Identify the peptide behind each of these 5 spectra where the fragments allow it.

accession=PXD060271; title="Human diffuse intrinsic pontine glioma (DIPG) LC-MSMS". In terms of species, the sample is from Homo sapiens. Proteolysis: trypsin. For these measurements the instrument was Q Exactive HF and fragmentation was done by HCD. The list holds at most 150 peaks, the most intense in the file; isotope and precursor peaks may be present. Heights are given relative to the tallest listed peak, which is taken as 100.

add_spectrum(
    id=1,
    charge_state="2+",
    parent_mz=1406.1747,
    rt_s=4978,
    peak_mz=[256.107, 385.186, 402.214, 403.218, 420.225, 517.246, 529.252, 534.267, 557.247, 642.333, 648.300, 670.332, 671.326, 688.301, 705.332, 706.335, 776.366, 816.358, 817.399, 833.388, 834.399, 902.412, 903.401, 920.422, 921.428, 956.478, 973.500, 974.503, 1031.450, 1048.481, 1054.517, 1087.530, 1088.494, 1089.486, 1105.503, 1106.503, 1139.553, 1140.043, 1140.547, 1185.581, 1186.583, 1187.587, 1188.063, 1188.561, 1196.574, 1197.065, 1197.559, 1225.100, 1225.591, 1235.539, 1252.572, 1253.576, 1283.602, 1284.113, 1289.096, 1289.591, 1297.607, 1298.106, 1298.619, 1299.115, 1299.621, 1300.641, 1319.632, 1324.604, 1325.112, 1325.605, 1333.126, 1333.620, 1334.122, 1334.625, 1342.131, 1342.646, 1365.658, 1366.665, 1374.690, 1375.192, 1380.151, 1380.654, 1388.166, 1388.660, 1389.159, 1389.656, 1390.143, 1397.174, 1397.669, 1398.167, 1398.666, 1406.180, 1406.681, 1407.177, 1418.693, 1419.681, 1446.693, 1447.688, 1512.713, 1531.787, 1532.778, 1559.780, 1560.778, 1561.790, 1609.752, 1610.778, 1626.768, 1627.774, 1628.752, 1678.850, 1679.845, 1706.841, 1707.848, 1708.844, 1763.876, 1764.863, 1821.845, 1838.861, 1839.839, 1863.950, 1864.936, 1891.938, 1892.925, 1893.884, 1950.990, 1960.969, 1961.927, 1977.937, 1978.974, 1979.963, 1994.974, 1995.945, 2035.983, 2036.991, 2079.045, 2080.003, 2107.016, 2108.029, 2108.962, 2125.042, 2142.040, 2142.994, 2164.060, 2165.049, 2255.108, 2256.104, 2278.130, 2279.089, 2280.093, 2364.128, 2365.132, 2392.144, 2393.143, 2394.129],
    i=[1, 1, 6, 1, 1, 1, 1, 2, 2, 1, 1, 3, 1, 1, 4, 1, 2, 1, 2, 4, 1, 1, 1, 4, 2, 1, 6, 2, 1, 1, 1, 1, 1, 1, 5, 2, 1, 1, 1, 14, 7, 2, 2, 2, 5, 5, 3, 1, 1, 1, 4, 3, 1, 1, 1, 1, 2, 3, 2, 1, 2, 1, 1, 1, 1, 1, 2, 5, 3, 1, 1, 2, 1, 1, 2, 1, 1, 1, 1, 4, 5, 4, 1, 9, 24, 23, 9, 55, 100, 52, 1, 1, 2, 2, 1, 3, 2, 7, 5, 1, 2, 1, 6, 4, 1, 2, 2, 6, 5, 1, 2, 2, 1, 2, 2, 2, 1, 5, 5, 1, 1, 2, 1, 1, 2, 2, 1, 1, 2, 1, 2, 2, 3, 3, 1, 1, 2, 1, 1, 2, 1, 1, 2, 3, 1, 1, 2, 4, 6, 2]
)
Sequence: SGAFGHLFRPDNFIFGQSGAGNNW[Oxidation]AK, very likely, 90%
Modified residues: oxidation on W24
Explained intensity: 88%
Cleavages seen: 20 of 25
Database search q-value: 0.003
Protein's organism: Homo sapiens
Residues whose order the peaks leave open: S1-F4, G5-H6, P10-D11
Fragment matches:
m/z 402.214: y3-H2O+
m/z 403.218: y3-H2O+ 13C
m/z 420.225: y3+
m/z 517.246: y4-NH3+
m/z 529.252: a6+
m/z 534.267: y4+
m/z 557.247: b6+
m/z 642.333: a7+
m/z 648.300: y5+
m/z 670.332: b7+
m/z 688.301: y6-NH3+
m/z 705.332: y6+
m/z 706.335: y6+ 13C
m/z 776.366: y7+
m/z 816.358: y8-NH3+
m/z 817.399: b8+
m/z 833.388: y8+
m/z 902.412: y9-H2O+
m/z 903.401: y9-NH3+
m/z 920.422: y9+
m/z 921.428: y9+ 13C
m/z 956.478: b9-NH3+
m/z 973.500: b9+
m/z 974.503: b9+ 13C
m/z 1031.450: y10-NH3+
m/z 1048.481: y10+
m/z 1088.494: y11-NH3+
m/z 1105.503: y11+
m/z 1106.503: y11+ 13C
m/z 1139.553: b22++
m/z 1185.581: b11+
m/z 1186.583: b11+ 13C
m/z 1187.587: b11+ 13C2
m/z 1188.063: b23-NH3++
m/z 1188.561: b23-NH3++ 13C
m/z 1196.574: b23++
m/z 1225.100: y22++
m/z 1235.539: y12-NH3+
m/z 1252.572: y12+
m/z 1253.576: y12+ 13C
m/z 1289.096: b24-NH3++
m/z 1289.591: b24-NH3++ 13C
m/z 1297.607: b24++
m/z 1298.106: b24++ 13C
m/z 1298.619: b24++ 13C2
m/z 1299.115: b24++ 13C3
m/z 1299.621: b12+
m/z 1324.604: b25-NH3++
m/z 1325.112: b25-NH3++ 13C
m/z 1325.605: b25-NH3++ 13C2
m/z 1333.126: b25++
m/z 1333.620: b25++ 13C
m/z 1334.122: b25++ 13C2
m/z 1334.625: b25++ 13C3
m/z 1365.658: y13+
m/z 1366.665: y13+ 13C
m/z 1397.174: precursor-H2O++
m/z 1397.669: precursor-NH3++
m/z 1398.167: precursor-NH3++ 13C
m/z 1398.666: precursor-NH3++ 13C2
m/z 1406.180: precursor++
m/z 1406.681: precursor++ 13C
m/z 1407.177: precursor++ 13C2
m/z 1418.693: a13+
m/z 1446.693: b13+
m/z 1447.688: b13+ 13C
m/z 1512.713: y14+
m/z 1531.787: a14+
m/z 1532.778: a14+ 13C
m/z 1559.780: b14+
m/z 1560.778: b14+ 13C
m/z 1561.790: b14+ 13C2
m/z 1609.752: y15-NH3+
m/z 1626.768: y15+
m/z 1627.774: y15+ 13C
m/z 1678.850: a15+
m/z 1679.845: a15+ 13C
m/z 1706.841: b15+
m/z 1707.848: b15+ 13C
m/z 1708.844: b15+ 13C2
m/z 1763.876: b16+
m/z 1821.845: y17-NH3+
m/z 1838.861: y17+
m/z 1891.938: b17+
m/z 1892.925: b17+ 13C
m/z 1960.969: b18-H2O+
m/z 1961.927: b18-NH3+
m/z 1977.937: y18-NH3+
m/z 1978.974: b18+
m/z 1979.963: b18+ 13C
m/z 1994.974: y18+
m/z 2035.983: b19+
m/z 2036.991: b19+ 13C
m/z 2107.016: b20+
m/z 2108.029: b20+ 13C
m/z 2142.040: y19+
m/z 2164.060: b21+
m/z 2165.049: b21+ 13C
m/z 2255.108: y20+
m/z 2256.104: y20+ 13C
m/z 2364.128: a23+
m/z 2365.132: a23+ 13C
m/z 2392.144: b23+
m/z 2393.143: b23+ 13C
m/z 2394.129: b23+ 13C2

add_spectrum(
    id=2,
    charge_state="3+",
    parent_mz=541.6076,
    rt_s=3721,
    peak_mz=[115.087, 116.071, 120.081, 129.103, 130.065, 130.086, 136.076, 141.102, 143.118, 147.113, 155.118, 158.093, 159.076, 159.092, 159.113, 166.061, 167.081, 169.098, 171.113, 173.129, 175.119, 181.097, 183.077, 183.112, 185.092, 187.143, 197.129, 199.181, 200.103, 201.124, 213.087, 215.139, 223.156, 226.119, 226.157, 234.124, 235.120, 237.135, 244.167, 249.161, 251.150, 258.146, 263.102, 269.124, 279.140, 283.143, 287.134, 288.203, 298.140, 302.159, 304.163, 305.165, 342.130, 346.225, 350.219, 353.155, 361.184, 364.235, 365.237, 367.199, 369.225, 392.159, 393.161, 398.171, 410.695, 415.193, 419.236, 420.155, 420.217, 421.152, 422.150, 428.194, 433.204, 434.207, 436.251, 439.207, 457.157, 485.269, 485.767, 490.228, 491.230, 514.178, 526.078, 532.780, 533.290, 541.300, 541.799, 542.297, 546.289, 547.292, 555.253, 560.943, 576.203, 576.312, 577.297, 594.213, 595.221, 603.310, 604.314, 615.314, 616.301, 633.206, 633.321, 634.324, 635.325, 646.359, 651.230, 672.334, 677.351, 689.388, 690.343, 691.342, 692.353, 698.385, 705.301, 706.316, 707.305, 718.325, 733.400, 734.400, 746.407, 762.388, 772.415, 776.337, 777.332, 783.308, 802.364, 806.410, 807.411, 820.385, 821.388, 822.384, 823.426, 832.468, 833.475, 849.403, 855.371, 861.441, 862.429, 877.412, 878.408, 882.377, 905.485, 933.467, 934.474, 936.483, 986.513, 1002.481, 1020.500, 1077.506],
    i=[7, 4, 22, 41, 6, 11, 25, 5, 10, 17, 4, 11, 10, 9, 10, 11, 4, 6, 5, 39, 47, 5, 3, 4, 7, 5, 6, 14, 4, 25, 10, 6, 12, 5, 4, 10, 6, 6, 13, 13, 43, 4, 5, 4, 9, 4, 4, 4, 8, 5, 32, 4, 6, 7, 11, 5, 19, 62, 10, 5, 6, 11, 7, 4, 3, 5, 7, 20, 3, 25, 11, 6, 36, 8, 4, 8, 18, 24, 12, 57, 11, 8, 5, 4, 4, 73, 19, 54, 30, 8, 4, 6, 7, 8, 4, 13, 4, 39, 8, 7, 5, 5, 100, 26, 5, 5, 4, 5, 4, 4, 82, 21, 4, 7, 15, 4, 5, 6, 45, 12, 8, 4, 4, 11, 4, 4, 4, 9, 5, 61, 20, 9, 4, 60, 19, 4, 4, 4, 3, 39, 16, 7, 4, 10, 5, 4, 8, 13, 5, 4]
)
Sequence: LIHPDE[Carbamidomethyl]DISLEER, toss-up, 50% or LIHPDED[Carbamidomethyl]ISLEER, long shot, 10% or LIHPDEDISLEE[Carbamidomethyl]R, long shot, 5% or LIHPDEDISLE[Carbamidomethyl]ER, long shot, 5%
Fragment matches for the first candidate:
m/z 158.093: y1-NH3+
m/z 175.119: y1+
m/z 199.181: a2+
m/z 287.134: y2-NH3+
m/z 304.163: y2+
m/z 305.165: y2+ 13C
m/z 346.225: b3-H2O+
m/z 364.235: b3+
m/z 365.237: b3+ 13C
m/z 415.193: y3-H2O+
m/z 433.204: y3+
m/z 434.207: y3+ 13C
m/z 439.207: b7++
m/z 514.178: PDE[Carbamidomethyl]D internal
m/z 546.289: y4+
m/z 547.292: y4+ 13C
m/z 576.312: b5+
m/z 615.314: y5-H2O+
m/z 616.301: y5-NH3+
m/z 633.321: y5+
m/z 634.324: y5+ 13C
m/z 635.325: y5+ 13C2
m/z 746.407: y6+
m/z 861.441: y7+
m/z 877.412: b7+
m/z 878.408: b7+ 13C

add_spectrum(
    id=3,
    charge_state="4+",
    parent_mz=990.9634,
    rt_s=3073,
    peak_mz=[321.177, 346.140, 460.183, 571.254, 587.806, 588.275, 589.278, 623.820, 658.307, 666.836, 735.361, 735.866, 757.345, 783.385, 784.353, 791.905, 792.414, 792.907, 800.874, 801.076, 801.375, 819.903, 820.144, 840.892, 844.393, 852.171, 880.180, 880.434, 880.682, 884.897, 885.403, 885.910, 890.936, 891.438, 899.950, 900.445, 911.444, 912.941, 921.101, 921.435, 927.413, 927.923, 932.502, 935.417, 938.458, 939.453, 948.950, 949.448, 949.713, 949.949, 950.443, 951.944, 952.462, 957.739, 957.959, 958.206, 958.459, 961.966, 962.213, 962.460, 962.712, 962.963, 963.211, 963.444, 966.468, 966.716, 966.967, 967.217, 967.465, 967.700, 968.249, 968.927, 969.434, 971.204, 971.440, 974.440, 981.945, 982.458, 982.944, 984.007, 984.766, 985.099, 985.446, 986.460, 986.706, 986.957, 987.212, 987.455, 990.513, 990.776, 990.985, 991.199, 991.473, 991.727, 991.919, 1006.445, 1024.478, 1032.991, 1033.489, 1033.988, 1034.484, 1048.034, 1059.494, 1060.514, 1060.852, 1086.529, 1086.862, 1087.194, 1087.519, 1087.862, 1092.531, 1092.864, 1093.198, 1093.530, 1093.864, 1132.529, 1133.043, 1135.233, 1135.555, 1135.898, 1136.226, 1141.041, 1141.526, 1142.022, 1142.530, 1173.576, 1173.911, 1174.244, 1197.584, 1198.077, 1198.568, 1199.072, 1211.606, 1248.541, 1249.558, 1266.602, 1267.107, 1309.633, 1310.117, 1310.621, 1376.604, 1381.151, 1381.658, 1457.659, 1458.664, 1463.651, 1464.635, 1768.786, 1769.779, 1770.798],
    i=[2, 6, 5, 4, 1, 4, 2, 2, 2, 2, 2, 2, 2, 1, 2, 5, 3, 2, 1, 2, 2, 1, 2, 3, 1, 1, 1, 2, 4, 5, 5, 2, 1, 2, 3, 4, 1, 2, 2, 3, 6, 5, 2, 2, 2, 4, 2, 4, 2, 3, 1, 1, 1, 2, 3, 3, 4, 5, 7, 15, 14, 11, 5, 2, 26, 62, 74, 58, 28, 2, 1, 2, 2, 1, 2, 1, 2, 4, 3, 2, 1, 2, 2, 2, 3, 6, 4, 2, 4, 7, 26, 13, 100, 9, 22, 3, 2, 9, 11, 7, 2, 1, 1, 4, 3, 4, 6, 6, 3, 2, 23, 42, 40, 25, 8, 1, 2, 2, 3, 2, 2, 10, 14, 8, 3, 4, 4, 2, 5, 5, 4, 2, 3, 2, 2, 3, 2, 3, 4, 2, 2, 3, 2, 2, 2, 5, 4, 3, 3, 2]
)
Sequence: S[Phospho]FENKPPAHIAASHLSEPAKPAHSQNQSNFSSYSSK, very likely, 90%
Modified residues: phosphorylation on S1
Explained intensity: 51%
Cleavages seen: 16 of 35
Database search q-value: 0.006
Protein's organism: Homo sapiens
Residues whose order the peaks leave open: S1-E3, P6-A12, S16-E17, P18-A19, P21-H23, N26-Q27, S28-F30, S31-Y33, S34-K36
Fragment matches:
m/z 321.177: y3+
m/z 346.140: b3-H3PO4+
m/z 460.183: b4-H3PO4+
m/z 587.806: b11-H3PO4++
m/z 588.275: b5-H3PO4+
m/z 589.278: b5-H3PO4+ 13C
m/z 658.307: y6+
m/z 666.836: b13-H3PO4++
m/z 735.361: b14-H3PO4++
m/z 735.866: b14-H3PO4++ 13C
m/z 784.353: b14++
m/z 791.905: b15-H3PO4++
m/z 792.414: b15-H3PO4++ 13C
m/z 840.892: b15++
m/z 844.393: y23+++
m/z 880.180: y33++++
m/z 880.434: y33++++ 13C
m/z 880.682: y33++++ 13C2
m/z 884.897: y16++
m/z 885.403: y16++ 13C
m/z 885.910: y16++ 13C2
m/z 899.950: b17-H3PO4++
m/z 900.445: b17-H3PO4++ 13C
m/z 948.950: b17++
m/z 966.468: precursor-H3PO4++++
m/z 966.716: precursor-H3PO4++++ 13C
m/z 966.967: precursor-H3PO4++++ 13C2
m/z 967.217: precursor-H3PO4++++ 13C3
m/z 984.007: b19-H3PO4++
m/z 986.460: precursor-H2O++++
m/z 986.706: precursor-NH3++++
m/z 986.957: precursor-NH3++++ 13C
m/z 987.212: precursor-NH3++++ 13C2
m/z 987.455: precursor-NH3++++ 13C3
m/z 1006.445: y9+
m/z 1024.478: b19-NH3++
m/z 1032.991: b19++
m/z 1033.489: b19++ 13C
m/z 1033.988: b19++ 13C2
m/z 1034.484: b19++ 13C3
m/z 1048.034: b20-H3PO4++
m/z 1092.531: y31+++
m/z 1092.864: y31+++ 13C
m/z 1093.198: y31+++ 13C2
m/z 1093.530: y31+++ 13C3
m/z 1135.233: y32+++
m/z 1141.041: y21++
m/z 1197.584: y22++
m/z 1198.077: y22++ 13C
m/z 1248.541: y11+
m/z 1309.633: y24++
m/z 1376.604: y12+
m/z 1463.651: y13+
m/z 1768.786: y16+
m/z 1769.779: y16+ 13C

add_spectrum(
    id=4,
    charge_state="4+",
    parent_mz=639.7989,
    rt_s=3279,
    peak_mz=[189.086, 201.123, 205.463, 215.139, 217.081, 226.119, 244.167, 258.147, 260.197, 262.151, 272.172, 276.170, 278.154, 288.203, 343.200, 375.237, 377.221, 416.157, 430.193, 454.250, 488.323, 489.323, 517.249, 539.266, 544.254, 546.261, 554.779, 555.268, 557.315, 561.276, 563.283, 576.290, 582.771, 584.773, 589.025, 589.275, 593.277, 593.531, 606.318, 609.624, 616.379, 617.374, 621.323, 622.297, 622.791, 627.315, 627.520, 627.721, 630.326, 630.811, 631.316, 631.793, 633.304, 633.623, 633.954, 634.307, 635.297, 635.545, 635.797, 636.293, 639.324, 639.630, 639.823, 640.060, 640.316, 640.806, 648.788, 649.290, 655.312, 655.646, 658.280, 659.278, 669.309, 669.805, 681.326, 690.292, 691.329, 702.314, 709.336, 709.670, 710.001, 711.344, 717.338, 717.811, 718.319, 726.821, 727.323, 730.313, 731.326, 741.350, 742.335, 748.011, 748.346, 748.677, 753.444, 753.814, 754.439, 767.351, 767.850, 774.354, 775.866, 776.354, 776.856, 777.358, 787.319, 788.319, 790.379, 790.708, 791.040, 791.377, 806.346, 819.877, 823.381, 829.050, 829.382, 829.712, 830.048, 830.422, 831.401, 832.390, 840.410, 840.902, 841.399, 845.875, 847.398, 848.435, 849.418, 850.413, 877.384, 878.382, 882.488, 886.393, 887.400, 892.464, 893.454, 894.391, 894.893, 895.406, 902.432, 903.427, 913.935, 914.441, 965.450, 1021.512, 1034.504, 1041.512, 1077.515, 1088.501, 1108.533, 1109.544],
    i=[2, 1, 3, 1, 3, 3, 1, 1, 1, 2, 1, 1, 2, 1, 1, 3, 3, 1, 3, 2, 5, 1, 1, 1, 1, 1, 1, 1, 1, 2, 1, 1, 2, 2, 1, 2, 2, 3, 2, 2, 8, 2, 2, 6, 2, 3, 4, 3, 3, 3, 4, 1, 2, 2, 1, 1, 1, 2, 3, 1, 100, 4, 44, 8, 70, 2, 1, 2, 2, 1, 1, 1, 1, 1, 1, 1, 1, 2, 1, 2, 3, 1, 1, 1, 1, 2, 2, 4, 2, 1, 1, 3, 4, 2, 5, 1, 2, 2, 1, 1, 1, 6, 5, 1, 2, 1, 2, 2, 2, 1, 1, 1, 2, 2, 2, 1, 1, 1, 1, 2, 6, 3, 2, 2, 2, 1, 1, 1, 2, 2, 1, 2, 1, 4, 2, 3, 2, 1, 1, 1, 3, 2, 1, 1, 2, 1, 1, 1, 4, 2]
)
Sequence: ADKDYHFKVDNDEN[Ammonia-loss]EHQLSLR, likely, 70% or ADKDYHFKVDN[Ammonia-loss]DENEHQLSLR, long shot, 5%
Fragment matches for the first candidate:
m/z 288.203: y2+
m/z 343.200: KVD internal
m/z 375.237: y3+
m/z 377.221: y6++
m/z 416.157: DYH internal
m/z 430.193: b4+
m/z 488.323: y4+
m/z 489.323: y4+ 13C
m/z 544.254: KDYH internal
m/z 546.261: y9-NH3++
m/z 554.779: y9++
m/z 576.290: YHFK internal
m/z 609.624: y15+++
m/z 616.379: y5+
m/z 635.297: precursor-H2O++++
m/z 635.545: precursor-NH3++++
m/z 635.797: precursor-NH3++++ 13C
m/z 655.312: y16+++
m/z 655.646: y16+++ 13C
m/z 669.309: y11++
m/z 669.805: y11++ 13C
m/z 690.292: b17+++
m/z 709.670: y17+++
m/z 710.001: y17+++ 13C
m/z 717.811: y12-H2O++
m/z 718.319: y12-H2O++ 13C
m/z 726.821: y12++
m/z 727.323: y12++ 13C
m/z 730.313: b6+
m/z 748.011: y18+++
m/z 748.346: y18+++ 13C
m/z 748.677: y18+++ 13C2
m/z 753.444: y6+
m/z 767.351: y13-H2O++
m/z 767.850: y13-H2O++ 13C
m/z 776.354: y13++
m/z 776.856: y13++ 13C
m/z 777.358: y13++ 13C2
m/z 829.050: y20+++
m/z 829.382: y20+++ 13C
m/z 829.712: y20+++ 13C2
m/z 830.048: y20+++ 13C3
m/z 831.401: y14-H2O++
m/z 840.410: y14++
m/z 877.384: b7+
m/z 878.382: b7+ 13C
m/z 882.488: y7+
m/z 913.935: y15++
m/z 914.441: y15++ 13C
m/z 1108.533: y9+
m/z 1109.544: y9+ 13C

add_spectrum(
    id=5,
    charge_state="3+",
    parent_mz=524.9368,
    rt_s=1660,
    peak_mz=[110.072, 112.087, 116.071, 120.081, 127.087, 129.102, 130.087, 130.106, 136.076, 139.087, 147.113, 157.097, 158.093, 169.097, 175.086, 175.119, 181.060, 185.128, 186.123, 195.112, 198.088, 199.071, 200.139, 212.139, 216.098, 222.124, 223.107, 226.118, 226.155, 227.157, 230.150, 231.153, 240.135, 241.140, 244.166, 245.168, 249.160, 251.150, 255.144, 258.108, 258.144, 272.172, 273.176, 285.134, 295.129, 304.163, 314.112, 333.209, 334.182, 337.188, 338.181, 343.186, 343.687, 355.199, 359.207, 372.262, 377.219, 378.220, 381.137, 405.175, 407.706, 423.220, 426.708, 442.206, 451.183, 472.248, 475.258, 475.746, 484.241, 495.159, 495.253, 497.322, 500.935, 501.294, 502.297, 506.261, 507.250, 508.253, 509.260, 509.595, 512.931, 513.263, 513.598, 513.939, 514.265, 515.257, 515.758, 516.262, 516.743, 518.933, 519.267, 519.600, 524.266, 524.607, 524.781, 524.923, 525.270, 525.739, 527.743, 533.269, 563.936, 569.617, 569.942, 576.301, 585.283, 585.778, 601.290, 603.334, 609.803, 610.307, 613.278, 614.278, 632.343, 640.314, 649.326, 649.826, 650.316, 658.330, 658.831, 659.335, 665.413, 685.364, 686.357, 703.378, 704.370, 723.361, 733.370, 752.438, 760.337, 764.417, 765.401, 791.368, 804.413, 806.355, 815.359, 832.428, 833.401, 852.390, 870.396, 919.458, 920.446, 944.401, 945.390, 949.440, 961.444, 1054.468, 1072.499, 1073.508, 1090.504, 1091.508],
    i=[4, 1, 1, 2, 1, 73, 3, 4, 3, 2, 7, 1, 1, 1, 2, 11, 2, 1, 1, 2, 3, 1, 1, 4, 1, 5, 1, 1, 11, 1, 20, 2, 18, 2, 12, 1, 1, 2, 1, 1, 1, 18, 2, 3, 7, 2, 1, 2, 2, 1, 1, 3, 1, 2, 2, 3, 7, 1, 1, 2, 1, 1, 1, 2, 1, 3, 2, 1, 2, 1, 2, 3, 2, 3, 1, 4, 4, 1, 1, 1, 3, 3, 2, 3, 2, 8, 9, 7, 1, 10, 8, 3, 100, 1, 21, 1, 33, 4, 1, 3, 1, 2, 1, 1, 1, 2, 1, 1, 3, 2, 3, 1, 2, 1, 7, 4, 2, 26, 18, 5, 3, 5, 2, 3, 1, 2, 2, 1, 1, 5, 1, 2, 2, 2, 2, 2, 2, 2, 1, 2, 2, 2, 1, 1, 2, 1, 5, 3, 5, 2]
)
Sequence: EKPKEEEW[Oxidation]EKPK, very likely, 90%
Modified residues: oxidation on W8
Explained intensity: 43%
Cleavages seen: 10 of 11
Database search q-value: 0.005
Protein's organism: Homo sapiens
Residues whose order the peaks leave open: E1-K2
Fragment matches:
m/z 129.102: y1-H2O+
m/z 130.087: y1-NH3+
m/z 130.106: y1-H2O+ 13C
m/z 147.113: y1+
m/z 169.097: b3-H2O++
m/z 226.155: y2-H2O+
m/z 227.157: y2-H2O+ 13C
m/z 230.150: a2+
m/z 231.153: a2+ 13C
m/z 240.135: b2-H2O+
m/z 241.140: b2-H2O+ 13C
m/z 244.166: y2+
m/z 245.168: y2+ 13C
m/z 258.144: b2+
m/z 337.188: b3-H2O+
m/z 343.186: y5-H2O++
m/z 343.687: y5-H2O++ 13C
m/z 355.199: b3+
m/z 372.262: y3+
m/z 407.706: y6-H2O++
m/z 426.708: b7-H2O++
m/z 484.241: PKEE internal
m/z 501.294: y4+
m/z 502.297: y4+ 13C
m/z 518.933: precursor-H2O+++
m/z 519.267: precursor-H2O+++ 13C
m/z 519.600: precursor-H2O+++ 13C2
m/z 527.743: b8-H2O++
m/z 601.290: y9-NH3++
m/z 609.803: y9++
m/z 610.307: y9++ 13C
m/z 649.326: y10-H2O++
m/z 649.826: y10-H2O++ 13C
m/z 658.330: y10++
m/z 658.831: y10++ 13C
m/z 659.335: y10++ 13C2
m/z 685.364: y5-H2O+
m/z 686.357: y5-NH3+
m/z 703.378: y5+
m/z 723.361: b6-H2O+
m/z 815.359: PKEEEW[Oxidation] internal
m/z 832.428: y6+
m/z 961.444: y7+
m/z 1054.468: b8-H2O+
m/z 1072.499: b8+
m/z 1073.508: b8+ 13C
m/z 1090.504: y8+
m/z 1091.508: y8+ 13C